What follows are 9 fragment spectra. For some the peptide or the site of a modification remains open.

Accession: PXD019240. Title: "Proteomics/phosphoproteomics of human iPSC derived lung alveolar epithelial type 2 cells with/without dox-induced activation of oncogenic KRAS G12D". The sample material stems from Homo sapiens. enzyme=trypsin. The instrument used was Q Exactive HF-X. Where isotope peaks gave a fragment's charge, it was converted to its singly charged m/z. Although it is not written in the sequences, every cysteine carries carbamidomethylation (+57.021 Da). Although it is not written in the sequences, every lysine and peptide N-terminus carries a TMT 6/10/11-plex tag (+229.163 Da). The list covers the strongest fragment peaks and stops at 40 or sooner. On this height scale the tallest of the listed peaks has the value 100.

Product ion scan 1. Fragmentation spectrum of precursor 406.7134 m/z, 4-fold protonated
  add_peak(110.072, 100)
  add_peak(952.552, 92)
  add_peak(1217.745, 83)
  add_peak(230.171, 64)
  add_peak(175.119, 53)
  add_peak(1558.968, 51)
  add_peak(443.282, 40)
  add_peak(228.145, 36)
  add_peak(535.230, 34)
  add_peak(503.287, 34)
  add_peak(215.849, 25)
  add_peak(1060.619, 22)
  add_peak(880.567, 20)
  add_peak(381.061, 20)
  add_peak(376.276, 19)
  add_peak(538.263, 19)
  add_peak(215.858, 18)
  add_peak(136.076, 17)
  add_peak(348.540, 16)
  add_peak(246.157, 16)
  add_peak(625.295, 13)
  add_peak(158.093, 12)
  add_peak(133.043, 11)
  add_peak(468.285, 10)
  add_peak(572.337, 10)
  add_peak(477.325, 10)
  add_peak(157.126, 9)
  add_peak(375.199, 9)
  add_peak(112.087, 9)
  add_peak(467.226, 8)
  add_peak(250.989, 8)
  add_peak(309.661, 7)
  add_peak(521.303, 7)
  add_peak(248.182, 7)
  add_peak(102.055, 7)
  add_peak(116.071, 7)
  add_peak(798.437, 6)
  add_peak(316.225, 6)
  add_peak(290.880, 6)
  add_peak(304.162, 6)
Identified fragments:
175.119: y1
246.157: y2
375.199: y3
535.230: y4
952.552: b4
158.093: y1-NH3
228.145: y2-H2O
102.055: imm E
110.072: imm H
112.087: imm R-NH3
133.043: imm C(cam)
136.076: imm Y
230.171: whole tag
Match: KYSDHCEAR - 95%
Explained intensity: 49%
Organism: Homo sapiens
Measured neutral mass: 1622.824 Da

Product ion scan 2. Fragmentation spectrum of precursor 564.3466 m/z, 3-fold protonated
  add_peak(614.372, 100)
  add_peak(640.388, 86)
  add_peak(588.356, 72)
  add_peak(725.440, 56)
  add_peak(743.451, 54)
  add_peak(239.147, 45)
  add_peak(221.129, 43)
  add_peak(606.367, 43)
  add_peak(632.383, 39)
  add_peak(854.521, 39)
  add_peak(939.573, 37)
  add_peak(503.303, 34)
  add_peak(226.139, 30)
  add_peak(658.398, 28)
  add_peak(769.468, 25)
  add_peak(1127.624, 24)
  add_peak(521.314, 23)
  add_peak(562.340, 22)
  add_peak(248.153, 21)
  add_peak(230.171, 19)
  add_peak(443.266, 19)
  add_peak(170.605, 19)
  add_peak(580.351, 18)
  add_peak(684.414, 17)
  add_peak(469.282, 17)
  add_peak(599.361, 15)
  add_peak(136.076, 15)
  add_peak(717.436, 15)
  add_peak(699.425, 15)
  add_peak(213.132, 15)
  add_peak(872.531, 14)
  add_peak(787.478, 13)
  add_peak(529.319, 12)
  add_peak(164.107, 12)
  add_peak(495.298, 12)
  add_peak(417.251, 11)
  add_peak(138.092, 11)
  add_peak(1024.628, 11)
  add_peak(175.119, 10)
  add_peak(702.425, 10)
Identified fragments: none made
Match: not identified
Measured neutral mass: 1690.018 Da

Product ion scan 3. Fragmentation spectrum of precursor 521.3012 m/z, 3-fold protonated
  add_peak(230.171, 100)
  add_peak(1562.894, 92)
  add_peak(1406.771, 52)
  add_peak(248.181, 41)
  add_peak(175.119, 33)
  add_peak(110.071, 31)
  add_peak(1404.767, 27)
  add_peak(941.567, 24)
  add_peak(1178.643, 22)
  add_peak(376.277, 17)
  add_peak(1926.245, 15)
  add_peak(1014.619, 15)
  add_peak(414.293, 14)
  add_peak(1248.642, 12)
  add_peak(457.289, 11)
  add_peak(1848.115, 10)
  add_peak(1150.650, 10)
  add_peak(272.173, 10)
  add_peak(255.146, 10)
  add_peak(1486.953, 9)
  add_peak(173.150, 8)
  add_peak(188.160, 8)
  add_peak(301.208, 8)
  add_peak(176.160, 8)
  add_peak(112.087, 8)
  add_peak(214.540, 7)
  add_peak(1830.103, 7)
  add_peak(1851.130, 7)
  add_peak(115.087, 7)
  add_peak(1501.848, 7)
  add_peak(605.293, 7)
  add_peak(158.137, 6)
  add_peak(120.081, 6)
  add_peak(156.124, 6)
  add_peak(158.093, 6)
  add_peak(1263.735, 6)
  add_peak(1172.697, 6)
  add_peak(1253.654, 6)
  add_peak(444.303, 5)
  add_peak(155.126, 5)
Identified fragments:
175.119: y1
272.173: y2
1172.697: y9
605.293: b4
158.093: y1-NH3
255.146: y2-NH3
112.087: imm R-NH3
230.171: whole tag
Match: CSGASQKLPR - 85%
Explained intensity: 26%
Organism: Homo sapiens
Measured neutral mass: 1560.882 Da

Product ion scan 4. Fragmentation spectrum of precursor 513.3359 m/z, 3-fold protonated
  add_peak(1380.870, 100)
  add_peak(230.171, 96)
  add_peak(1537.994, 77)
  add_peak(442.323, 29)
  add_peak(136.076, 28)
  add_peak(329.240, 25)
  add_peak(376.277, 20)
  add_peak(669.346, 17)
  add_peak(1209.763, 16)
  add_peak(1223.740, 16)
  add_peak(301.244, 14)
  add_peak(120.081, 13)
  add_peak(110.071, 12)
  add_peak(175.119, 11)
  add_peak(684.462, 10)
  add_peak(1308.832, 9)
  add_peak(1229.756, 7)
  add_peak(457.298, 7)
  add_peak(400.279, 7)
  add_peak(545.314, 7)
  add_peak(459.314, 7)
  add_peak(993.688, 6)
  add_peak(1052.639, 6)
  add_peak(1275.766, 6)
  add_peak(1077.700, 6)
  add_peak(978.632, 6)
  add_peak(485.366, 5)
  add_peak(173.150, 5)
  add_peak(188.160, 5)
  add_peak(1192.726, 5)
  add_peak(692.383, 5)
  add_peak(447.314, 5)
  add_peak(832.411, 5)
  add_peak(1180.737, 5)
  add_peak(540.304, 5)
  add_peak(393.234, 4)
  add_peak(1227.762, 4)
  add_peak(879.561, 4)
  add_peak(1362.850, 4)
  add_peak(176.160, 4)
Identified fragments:
376.277: y1
993.688: y4
1209.763: y6
329.240: b1
545.314: b3
692.383: b4
1192.726: y6-NH3
301.244: a1
1537.994: precursor
120.081: imm F
230.171: whole tag
Match: VSEFLKK - 65%
Measured neutral mass: 1536.986 Da

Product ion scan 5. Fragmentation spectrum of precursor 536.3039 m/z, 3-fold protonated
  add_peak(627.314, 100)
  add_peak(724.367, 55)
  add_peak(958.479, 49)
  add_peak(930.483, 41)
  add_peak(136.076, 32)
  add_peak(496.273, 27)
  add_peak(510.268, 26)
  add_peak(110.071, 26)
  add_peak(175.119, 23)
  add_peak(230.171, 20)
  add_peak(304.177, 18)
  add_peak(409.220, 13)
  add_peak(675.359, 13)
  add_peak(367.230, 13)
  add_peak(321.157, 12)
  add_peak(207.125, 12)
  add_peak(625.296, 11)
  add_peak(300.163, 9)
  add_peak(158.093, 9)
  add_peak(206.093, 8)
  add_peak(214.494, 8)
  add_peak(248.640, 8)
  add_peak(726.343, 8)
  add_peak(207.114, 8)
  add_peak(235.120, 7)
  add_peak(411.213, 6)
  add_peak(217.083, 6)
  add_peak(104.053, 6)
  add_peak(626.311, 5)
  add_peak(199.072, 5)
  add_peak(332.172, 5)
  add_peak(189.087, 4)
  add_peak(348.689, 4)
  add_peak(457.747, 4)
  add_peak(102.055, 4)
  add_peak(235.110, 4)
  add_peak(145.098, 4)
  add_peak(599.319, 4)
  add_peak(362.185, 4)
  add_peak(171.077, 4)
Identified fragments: none made
Match: unidentified
Measured neutral mass: 1605.890 Da

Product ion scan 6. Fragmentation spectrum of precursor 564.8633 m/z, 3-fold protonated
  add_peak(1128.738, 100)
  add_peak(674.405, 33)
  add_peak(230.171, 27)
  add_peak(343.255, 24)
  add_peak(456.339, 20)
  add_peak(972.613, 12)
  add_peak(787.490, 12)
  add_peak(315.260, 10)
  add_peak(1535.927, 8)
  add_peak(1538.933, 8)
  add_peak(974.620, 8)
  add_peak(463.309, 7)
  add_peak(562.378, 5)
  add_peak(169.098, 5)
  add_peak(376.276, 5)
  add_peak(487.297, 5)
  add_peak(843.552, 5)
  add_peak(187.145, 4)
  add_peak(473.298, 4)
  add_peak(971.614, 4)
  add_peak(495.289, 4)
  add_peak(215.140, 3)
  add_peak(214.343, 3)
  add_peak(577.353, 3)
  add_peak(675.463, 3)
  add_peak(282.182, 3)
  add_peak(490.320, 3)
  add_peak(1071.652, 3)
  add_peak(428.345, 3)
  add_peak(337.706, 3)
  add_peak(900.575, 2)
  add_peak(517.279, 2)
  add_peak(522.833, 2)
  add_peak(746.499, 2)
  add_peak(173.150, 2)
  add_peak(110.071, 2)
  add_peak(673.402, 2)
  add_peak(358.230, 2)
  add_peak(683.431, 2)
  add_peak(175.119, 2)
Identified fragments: none made
Match: no peptide assigned
Measured neutral mass: 1691.568 Da

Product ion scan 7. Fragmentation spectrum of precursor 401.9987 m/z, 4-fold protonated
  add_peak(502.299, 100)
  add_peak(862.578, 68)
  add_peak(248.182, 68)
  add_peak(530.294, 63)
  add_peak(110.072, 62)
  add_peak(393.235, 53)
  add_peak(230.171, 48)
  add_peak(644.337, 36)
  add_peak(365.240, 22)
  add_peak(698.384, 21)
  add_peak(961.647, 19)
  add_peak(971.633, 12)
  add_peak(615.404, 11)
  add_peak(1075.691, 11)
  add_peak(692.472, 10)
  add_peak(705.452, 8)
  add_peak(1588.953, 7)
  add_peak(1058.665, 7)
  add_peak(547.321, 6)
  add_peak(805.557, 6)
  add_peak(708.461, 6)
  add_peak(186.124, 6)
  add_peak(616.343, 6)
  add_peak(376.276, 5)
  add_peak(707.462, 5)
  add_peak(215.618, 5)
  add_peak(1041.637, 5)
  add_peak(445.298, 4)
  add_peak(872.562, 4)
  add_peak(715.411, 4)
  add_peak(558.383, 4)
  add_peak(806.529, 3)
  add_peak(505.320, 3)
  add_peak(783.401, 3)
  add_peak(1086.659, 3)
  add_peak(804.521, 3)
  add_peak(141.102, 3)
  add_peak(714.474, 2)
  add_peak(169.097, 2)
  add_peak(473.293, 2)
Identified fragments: none made
Match: no peptide assigned
Measured neutral mass: 1603.966 Da

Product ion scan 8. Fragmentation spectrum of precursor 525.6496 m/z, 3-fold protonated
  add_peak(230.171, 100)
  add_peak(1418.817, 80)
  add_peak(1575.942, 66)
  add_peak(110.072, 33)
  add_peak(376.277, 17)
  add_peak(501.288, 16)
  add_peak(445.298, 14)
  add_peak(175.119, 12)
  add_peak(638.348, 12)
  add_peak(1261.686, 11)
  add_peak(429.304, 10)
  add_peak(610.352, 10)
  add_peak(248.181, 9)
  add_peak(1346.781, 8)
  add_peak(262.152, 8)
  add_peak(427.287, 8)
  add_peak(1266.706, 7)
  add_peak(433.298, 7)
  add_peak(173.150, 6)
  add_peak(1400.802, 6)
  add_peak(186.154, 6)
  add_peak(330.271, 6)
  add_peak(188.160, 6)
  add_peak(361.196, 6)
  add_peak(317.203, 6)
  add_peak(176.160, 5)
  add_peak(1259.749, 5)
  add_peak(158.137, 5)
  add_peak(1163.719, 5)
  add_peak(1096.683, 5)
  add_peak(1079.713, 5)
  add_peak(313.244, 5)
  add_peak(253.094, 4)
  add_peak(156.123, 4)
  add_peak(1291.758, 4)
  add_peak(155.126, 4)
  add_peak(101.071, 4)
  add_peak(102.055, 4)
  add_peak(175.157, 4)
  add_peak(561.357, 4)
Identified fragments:
376.277: y1
317.203: b1
445.298: y4-H2O++
230.171: whole tag
Match: SYSTSSKK - 50%
Measured neutral mass: 1573.927 Da

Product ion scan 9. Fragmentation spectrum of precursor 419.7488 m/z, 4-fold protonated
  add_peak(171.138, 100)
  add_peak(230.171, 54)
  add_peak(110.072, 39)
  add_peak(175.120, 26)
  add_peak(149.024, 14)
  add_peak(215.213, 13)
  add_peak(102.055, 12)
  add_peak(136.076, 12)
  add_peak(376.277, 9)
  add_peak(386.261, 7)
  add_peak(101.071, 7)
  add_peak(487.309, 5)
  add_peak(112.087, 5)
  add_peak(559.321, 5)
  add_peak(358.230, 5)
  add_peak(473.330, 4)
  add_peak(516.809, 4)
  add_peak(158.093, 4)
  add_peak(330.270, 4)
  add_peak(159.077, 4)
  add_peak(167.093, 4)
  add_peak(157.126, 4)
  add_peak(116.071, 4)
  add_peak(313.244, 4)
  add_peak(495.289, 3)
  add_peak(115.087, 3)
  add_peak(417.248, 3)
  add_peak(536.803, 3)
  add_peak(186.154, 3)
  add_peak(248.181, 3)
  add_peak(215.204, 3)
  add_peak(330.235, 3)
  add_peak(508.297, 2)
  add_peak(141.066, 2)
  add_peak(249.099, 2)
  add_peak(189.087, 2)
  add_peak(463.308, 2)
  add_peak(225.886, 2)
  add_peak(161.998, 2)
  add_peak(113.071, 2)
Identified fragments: none made
Match: none found
Measured neutral mass: 1674.966 Da